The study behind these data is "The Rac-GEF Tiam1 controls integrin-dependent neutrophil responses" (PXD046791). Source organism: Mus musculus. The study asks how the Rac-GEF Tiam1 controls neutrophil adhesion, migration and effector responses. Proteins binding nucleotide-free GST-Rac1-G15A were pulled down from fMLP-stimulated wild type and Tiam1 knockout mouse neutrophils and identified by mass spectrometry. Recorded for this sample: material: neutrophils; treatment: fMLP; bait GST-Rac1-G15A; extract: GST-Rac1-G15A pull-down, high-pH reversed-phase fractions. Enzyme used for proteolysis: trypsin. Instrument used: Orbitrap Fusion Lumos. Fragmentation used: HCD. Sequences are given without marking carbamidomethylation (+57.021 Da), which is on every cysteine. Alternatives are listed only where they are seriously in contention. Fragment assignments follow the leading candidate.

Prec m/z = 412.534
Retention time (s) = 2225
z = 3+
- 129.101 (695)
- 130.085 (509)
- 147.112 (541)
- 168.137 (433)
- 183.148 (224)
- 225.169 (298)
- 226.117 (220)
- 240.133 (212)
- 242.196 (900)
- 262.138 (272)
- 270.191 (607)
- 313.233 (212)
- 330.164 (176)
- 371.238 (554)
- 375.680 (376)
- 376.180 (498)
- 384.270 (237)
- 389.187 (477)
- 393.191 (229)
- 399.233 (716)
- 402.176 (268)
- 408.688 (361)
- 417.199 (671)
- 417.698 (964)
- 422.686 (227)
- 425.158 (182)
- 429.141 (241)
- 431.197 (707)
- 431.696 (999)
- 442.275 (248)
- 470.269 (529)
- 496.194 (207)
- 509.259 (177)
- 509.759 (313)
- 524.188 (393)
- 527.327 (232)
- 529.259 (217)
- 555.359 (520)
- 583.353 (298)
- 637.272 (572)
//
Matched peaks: nothing assigned
Candidate: none found
Measured neutral mass: 1234.580 Da